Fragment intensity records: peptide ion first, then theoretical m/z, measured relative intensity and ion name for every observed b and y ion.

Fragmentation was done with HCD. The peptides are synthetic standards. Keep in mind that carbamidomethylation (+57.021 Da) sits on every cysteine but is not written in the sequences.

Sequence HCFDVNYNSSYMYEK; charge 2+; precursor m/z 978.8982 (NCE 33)
147.113, int 36 <y1>
276.155, int 25 <y2>
298.097, int 100 <b2>
439.219, int 31 <y3>
445.165, int 9 <b3>
560.192, int 31 <b4>
569.225, int 11 <b9^2>
570.259, int 26 <y4>
659.261, int 25 <b5>
733.323, int 15 <y5>
773.304, int 26 <b6>
820.355, int 13 <y6>
907.387, int 19 <y7>
936.367, int 12 <b7>
1021.430, int 13 <y8>
1184.493, int 10 <y9>
1224.474, int 11 <b10>
1298.536, int 16 <y10>
1387.537, int 8 <b11>
1512.631, int 8 <y12>
1659.700, int 12 <y13>

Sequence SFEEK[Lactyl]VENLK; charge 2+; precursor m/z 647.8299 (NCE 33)
147.113, int 38 <y1>
235.108, int 88 <b2>
260.197, int 22 <y2>
364.150, int 15 <b3>
374.240, int 36 <y3>
401.737, int 9 <y6^2>
493.193, int 3 <b4>
503.282, int 67 <y4>
602.351, int 77 <y5>
802.467, int 52 <y6>
931.509, int 68 <y7>
1060.552, int 100 <y8>
1148.547, int 6 <b9>

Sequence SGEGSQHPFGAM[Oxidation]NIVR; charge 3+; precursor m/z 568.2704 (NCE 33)
145.061, int 41 <b2>
175.119, int 59 <y1>
274.103, int 13 <b3>
274.187, int 9 <y2>
387.271, int 9 <y3>
501.314, int 44 <y4>
510.768, int 22 <y9^2>
579.298, int 13 <y10^2>
648.350, int 11 <y5>
683.274, int 5 <b7>
715.354, int 36 <y13^2>
719.387, int 7 <y6>
776.408, int 24 <y7>
779.875, int 11 <y14^2>
808.386, int 15 <y15^2>
923.477, int 14 <y8>
1020.530, int 100 <y9>
1157.588, int 7 <y10>

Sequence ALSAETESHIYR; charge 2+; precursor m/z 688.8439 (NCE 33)
175.119, int 22 <y1>
185.128, int 40 <b2>
272.160, int 20 <b3>
338.182, int 25 <y2>
343.198, int 3 <b4>
402.704, int 3 <y6^2>
451.266, int 13 <y3>
453.227, int 10 <y7^2>
472.240, int 2 <b5>
517.749, int 13 <y8^2>
553.267, int 13 <y9^2>
573.288, int 2 <b6>
588.325, int 15 <y4>
596.783, int 28 <y10^2>
653.325, int 6 <y11^2>
675.357, int 44 <y5>
804.400, int 32 <y6>
905.448, int 75 <y7>
926.421, int 3 <b9>
1034.490, int 60 <y8>
1039.505, int 2 <b10>
1105.527, int 40 <y9>
1192.559, int 100 <y10>

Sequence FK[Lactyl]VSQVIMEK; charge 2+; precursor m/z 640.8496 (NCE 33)
147.113, int 15 <y1>
276.155, int 15 <y2>
348.192, int 78 <b2>
381.213, int 1 <b6^2>
407.196, int 43 <y3>
447.260, int 17 <b3>
520.280, int 30 <y4>
534.292, int 2 <b4>
567.315, int 4 <y9^2>
619.348, int 13 <y5>
662.351, int 5 <b5>
747.407, int 7 <y6>
761.419, int 7 <b6>
834.439, int 73 <y7>
874.503, int 1 <b7>
933.507, int 100 <y8>
1005.544, int 2 <b8>
1133.623, int 10 <y9>

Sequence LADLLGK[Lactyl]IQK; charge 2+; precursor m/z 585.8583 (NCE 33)
147.113, int 16 <y1>
185.128, int 37 <b2>
275.171, int 19 <y2>
300.155, int 100 <b3>
379.742, int 2 <y6^2>
388.255, int 25 <y3>
413.239, int 19 <b4>
526.324, int 2 <b5>
583.345, int 1 <b6>
588.372, int 10 <y4>
645.393, int 99 <y5>
758.477, int 71 <y6>
783.461, int 4 <b7>
871.561, int 24 <y7>
986.588, int 65 <y8>
1057.625, int 26 <y9>